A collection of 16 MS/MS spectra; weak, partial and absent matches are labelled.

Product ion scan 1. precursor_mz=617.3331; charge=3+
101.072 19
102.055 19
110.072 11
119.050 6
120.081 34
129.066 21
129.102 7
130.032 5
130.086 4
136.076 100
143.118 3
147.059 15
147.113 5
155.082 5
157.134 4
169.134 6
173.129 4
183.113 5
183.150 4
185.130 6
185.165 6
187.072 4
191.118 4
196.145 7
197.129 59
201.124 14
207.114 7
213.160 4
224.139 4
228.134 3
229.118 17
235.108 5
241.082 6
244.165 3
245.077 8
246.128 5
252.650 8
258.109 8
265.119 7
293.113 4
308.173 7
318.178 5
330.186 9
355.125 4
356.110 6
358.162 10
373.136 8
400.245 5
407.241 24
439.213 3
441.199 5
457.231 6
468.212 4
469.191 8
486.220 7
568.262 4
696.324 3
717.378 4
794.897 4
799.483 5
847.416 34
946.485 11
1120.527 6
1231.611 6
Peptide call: HGIVPIIC[+71.0371]VGETLEE[+14.0157]R
Match probability: 0.35
Fragment ions: 102.055 imm. E, 110.072 imm. H, 252.650 b5²⁺, 308.173 b3, 318.178 y2, 407.241 b4, 847.416 y7, 946.485 y8, 1120.527 y9

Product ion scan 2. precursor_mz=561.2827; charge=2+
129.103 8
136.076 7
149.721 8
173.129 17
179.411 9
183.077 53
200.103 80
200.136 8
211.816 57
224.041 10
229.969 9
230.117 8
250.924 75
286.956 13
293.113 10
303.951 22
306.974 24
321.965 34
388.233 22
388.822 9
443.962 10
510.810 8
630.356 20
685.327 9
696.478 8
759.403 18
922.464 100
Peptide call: AQYEEIAQR(me)
Match probability: 0.60
Lower-ranked matches: AQYEE(me)IAQR (0.30)
Same sequence; the site is what is uncertain.
Fragment ions, taking the likeliest candidate: 136.076 imm. Y, 183.077 b2-NH3, 200.103 b2, 293.113 internal YE, 388.233 y3, 630.356 y5, 759.403 y6, 922.464 y7

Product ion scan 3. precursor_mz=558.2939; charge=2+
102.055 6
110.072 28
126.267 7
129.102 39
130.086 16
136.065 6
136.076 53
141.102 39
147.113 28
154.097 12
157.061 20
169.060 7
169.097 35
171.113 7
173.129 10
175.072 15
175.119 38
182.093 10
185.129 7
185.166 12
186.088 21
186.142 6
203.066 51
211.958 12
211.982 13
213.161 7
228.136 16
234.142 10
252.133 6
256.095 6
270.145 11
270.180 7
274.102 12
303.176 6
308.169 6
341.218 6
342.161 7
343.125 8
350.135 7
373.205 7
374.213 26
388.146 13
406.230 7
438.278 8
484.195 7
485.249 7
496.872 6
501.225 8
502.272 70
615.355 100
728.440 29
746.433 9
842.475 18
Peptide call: SN(deam)ANLLQAQR
Match probability: 0.99
Fragment ions: 175.072 a2, 175.119 y1, 186.088 internal AN, 203.066 b2, 256.095 b3-H2O, 274.102 b3, 303.176 y2, 341.218 internal NLL, 374.213 y3, 388.146 b4, 484.195 b5-NH3, 485.249 y4-NH3, 501.225 b5, 502.272 y4, 615.355 y5, 728.440 y6, 842.475 y7

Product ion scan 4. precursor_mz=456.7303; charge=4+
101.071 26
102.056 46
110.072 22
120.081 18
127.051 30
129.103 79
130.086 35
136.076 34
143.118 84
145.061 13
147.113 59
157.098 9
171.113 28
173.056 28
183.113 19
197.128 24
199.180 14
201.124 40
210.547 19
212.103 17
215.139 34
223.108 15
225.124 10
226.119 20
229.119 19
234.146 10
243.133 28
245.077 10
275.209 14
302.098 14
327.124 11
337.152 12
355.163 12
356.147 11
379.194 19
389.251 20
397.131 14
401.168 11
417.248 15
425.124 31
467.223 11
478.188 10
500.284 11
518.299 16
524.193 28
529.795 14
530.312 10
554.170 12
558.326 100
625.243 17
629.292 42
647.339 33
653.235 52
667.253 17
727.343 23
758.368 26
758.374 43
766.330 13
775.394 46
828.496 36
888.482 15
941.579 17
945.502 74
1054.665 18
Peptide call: VGDEVEIIGLQEENKK plus an aluminium ion in place of three protons (+23.958 Da), site not determined
Match probability: 0.90
Fragment ions: 101.071 imm. Q, 102.056 imm. E, 129.103 a2, 130.086 y1-NH3, 147.113 y1, 157.098 b2, 275.209 y2, 379.194 y6-H2O²⁺, 389.251 y3, 397.131 a4, 425.124 b4, 500.284 y4-H2O, 518.299 y4, 524.193 b5, 529.795 y9²⁺, 625.243 a6, 647.339 y5, 653.235 b6, 758.368 y6-NH3, 766.330 b7, 775.394 y6, 888.482 y7, 945.502 y8

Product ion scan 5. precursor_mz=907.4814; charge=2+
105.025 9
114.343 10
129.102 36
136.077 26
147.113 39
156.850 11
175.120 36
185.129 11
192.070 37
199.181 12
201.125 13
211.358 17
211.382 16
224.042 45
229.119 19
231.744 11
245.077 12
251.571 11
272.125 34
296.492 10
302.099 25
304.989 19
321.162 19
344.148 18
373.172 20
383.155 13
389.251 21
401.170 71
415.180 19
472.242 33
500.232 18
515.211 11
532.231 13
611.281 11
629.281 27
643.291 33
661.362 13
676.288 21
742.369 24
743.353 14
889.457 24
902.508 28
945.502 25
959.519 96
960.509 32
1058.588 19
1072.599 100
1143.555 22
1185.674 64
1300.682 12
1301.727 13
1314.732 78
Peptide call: none found

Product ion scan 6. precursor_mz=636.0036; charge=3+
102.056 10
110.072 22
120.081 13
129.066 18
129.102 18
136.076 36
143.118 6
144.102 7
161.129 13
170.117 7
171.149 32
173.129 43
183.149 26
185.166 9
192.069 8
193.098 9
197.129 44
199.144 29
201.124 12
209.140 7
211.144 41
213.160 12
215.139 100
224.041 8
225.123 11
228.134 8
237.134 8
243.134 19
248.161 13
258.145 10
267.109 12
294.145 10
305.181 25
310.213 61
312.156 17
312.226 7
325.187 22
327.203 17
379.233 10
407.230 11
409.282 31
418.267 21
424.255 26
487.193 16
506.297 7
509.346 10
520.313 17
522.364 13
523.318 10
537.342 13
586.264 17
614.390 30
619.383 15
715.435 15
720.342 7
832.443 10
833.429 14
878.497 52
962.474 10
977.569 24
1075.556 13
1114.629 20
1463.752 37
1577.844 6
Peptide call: unidentified

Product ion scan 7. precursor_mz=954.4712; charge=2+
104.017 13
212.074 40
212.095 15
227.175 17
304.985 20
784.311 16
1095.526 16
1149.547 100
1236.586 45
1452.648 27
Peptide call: LLAGTSESPGETEIYQGR
Match probability: 0.60
Fragment ions: 227.175 b2, 1149.547 y10, 1236.586 y11, 1452.648 y13

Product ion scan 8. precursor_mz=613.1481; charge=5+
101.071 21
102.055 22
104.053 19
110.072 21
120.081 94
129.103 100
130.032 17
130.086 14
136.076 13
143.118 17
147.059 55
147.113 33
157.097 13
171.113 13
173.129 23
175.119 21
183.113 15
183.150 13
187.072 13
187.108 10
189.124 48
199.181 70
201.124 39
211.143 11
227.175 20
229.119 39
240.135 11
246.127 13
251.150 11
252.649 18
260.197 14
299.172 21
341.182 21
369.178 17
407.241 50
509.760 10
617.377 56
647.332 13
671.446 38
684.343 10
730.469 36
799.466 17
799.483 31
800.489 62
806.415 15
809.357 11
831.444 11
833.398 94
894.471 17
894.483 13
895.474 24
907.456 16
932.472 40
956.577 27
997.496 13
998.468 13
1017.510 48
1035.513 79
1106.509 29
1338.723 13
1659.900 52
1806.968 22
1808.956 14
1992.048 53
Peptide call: ILRGGAFKPRTSPYDFQGLGVEGLQILK at M+1
Match probability: 0.90
Fragment ions: 101.071 imm. Q, 102.055 imm. E, 120.081 imm. F, 129.103 y1-H2O, 130.086 y1-NH3, 136.076 imm. Y, 147.113 y1, 199.181 a2, 227.175 b2, 260.197 y2, 299.172 internal QGL, 671.446 y6, 800.489 y7, 831.444 y15-H2O²⁺, 895.474 b16-NH3²⁺, 956.577 y9, 1659.900 b15, 1806.968 b16, 1992.048 b18

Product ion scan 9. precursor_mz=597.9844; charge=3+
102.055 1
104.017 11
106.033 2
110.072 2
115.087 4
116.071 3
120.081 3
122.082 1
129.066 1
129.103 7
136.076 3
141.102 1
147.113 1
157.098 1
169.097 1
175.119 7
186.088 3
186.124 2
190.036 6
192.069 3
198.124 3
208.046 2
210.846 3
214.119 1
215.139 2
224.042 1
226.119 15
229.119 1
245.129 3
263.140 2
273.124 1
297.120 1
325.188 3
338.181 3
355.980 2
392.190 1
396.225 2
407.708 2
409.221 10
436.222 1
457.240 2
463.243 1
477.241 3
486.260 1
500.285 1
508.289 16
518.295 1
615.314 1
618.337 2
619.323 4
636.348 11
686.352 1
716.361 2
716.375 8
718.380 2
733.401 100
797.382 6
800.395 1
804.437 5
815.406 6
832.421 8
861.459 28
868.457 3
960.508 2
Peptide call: E(me)FKVEANVGAPQVAYR
Match probability: 0.85
Fragment ions: 102.055 imm. E, 116.071 a1, 120.081 imm. F, 129.066 internal GA, 129.103 internal VG-CO, 136.076 imm. Y, 141.102 internal AP-CO, 157.098 internal VG, 169.097 internal AP, 175.119 y1, 186.088 internal AN, 186.124 internal NV-CO, 198.124 internal PQ-CO, 214.119 internal NV, 226.119 internal PQ, 229.119 internal VE, 263.140 a2, 273.124 b2-H2O, 325.188 internal PQV, 338.181 y2, 392.190 y3-NH3, 396.225 internal APQV, 407.708 b7-H2O²⁺, 409.221 y3, 457.240 b8-H2O²⁺, 500.285 b4-H2O, 508.289 y4, 518.295 b4, 619.323 y5-NH3, 636.348 y5, 716.375 y6-NH3, 718.380 b6, 733.401 y6, 804.437 y7, 832.421 b7, 861.459 y8

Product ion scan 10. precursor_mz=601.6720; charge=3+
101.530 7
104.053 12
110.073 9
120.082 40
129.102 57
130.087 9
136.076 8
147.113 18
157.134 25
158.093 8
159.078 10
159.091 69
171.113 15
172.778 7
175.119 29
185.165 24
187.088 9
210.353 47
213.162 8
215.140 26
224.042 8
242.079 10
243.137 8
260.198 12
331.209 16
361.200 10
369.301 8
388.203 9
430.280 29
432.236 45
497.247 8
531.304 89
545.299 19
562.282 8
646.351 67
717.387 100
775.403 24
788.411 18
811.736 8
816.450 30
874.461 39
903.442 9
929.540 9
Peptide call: FKEGAIEVLVATDVAAR(me)
Match probability: 0.25
Lower-ranked matches: FKEGAIEVLVATD(me)VAAR (0.20)
Same sequence; the site is what is uncertain.
Fragment ions, taking the likeliest candidate: 120.082 imm. F, 331.209 y3, 388.203 b7²⁺, 430.280 y4, 545.299 y5, 646.351 b6, 717.387 y7, 775.403 b7, 816.450 y8, 874.461 b8, 929.540 y9

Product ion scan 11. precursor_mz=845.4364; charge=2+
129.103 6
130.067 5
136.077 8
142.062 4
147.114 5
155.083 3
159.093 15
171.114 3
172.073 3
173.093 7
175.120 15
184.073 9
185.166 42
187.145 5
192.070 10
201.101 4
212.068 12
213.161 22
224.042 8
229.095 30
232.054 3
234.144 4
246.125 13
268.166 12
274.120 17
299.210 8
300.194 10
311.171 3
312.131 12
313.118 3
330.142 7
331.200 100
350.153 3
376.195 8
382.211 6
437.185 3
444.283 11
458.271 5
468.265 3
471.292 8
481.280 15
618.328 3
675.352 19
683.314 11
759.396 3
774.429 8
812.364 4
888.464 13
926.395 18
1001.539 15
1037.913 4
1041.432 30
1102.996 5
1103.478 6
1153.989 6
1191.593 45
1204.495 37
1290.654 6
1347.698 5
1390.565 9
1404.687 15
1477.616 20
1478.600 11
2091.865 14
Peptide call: no confident match

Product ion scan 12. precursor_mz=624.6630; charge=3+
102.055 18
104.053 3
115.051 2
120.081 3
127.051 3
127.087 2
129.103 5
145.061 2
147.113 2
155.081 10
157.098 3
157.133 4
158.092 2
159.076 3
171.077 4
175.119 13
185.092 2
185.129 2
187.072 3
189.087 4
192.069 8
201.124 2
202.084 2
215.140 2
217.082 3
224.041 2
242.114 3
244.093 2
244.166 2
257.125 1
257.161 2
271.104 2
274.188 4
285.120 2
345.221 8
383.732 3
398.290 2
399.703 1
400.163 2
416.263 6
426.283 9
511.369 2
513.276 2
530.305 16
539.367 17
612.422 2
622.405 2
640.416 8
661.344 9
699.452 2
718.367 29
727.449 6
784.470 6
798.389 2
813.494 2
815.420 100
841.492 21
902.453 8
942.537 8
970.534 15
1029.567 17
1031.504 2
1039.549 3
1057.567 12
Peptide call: unknown

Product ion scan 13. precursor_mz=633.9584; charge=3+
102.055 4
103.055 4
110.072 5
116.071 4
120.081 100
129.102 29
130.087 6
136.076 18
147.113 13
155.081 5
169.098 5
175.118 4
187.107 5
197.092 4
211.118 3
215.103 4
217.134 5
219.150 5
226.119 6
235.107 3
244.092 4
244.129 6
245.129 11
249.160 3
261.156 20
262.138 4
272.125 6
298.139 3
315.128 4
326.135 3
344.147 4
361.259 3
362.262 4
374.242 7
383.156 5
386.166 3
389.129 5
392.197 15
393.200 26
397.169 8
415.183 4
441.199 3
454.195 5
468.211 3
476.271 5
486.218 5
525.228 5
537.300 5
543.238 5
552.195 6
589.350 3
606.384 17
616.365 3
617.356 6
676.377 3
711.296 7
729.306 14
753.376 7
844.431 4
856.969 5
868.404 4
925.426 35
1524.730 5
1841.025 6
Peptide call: E(me)AEAAGADFVGDTDYINK
Match probability: 0.85
Fragment ions: 102.055 imm. E, 116.071 a1, 120.081 imm. F, 129.102 y1-H2O, 130.087 y1-NH3, 136.076 imm. Y, 147.113 y1, 187.107 a2, 197.092 b2-H2O, 215.103 b2, 244.092 internal GAD, 244.129 y2-NH3, 261.156 y2, 272.125 internal AEA, 315.128 internal AGAD, 326.135 b3-H2O, 344.147 b3, 374.242 y3, 389.129 internal GDTD, 397.169 b4-H2O, 415.183 b4, 468.211 b5-H2O, 486.218 b5, 525.228 b6-H2O, 537.300 y4, 543.238 b6, 711.296 b8-H2O, 729.306 b8, 753.376 y6, 868.404 y7, 925.426 y8

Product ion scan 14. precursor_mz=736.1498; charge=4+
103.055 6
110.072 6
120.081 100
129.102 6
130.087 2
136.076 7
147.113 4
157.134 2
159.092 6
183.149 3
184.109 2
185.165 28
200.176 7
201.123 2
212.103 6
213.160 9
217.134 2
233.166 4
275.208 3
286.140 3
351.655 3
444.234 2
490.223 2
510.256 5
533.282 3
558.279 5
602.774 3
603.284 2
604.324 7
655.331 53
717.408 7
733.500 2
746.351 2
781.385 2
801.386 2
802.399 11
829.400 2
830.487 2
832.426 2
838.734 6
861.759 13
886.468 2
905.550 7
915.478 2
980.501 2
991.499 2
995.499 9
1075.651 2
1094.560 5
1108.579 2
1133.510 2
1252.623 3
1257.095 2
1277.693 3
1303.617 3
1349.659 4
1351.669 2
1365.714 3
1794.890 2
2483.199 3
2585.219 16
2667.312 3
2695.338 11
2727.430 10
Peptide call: VIAFNDIVKGEISFESDGIGDFVIVKK at M+2
Match probability: 0.85
Lower-ranked matches: VIAFN(deam)DIVKGEISFESDGIGDFVIVKK at M+1 (0.05)
A deamidated peptide is hard to tell from a heavier isotope of the unmodified one.
Fragment ions, taking the likeliest candidate: 120.081 imm. F, 129.102 y1-H2O, 130.087 y1-NH3, 147.113 y1, 185.165 a2, 213.160 b2, 275.208 y2, 286.140 internal DGI, 733.500 y6, 905.550 y8, 1075.651 y10, 2727.430 y25

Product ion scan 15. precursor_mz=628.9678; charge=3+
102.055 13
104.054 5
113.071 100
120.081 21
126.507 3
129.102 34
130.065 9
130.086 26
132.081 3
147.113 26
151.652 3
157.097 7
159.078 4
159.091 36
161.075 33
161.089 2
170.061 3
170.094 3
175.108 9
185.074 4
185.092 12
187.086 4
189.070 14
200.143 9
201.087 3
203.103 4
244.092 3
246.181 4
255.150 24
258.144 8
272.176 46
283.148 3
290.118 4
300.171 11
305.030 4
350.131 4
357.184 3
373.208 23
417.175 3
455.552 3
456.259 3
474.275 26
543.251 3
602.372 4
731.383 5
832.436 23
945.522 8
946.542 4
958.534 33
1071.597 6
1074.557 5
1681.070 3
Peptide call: unknown

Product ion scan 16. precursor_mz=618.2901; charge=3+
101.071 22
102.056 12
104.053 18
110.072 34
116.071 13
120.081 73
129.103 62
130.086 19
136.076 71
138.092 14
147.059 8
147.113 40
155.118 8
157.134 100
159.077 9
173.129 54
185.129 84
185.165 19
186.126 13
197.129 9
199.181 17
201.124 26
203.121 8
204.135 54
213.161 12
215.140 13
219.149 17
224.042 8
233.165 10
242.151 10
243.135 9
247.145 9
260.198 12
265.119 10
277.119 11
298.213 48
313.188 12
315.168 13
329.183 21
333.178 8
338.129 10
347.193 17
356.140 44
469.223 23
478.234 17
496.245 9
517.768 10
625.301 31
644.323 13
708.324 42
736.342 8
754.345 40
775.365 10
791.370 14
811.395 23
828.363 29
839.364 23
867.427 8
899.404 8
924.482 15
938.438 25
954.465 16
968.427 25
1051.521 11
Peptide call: MSHISTGGGASLEFME(me)GK
Match probability: 0.90
Fragment ions: 102.056 imm. E, 104.053 imm. M, 110.072 imm. H, 120.081 imm. F, 129.103 y1-H2O, 130.086 y1-NH3, 147.113 y1, 186.126 y2-H2O, 204.135 y2, 329.183 y3-H2O, 338.129 b3-H2O, 347.193 y3, 356.140 b3, 469.223 b4, 478.234 y4, 625.301 y5, 736.342 y6-H2O, 754.345 y6, 828.363 b9, 867.427 y7, 899.404 b10, 954.465 y8, 968.427 b11-H2O

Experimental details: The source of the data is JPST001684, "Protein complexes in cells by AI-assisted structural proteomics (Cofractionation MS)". Organism(s): Bacillus subtilis subsp. subtilis str. 168. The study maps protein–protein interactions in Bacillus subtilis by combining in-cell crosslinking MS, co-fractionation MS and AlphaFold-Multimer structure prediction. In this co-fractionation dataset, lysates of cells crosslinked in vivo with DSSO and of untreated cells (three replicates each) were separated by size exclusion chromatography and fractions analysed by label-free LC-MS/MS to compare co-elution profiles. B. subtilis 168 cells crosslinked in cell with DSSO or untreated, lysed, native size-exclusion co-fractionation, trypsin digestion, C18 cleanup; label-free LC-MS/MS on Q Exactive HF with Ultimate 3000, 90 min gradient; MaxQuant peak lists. The proteins underwent trypsin digestion.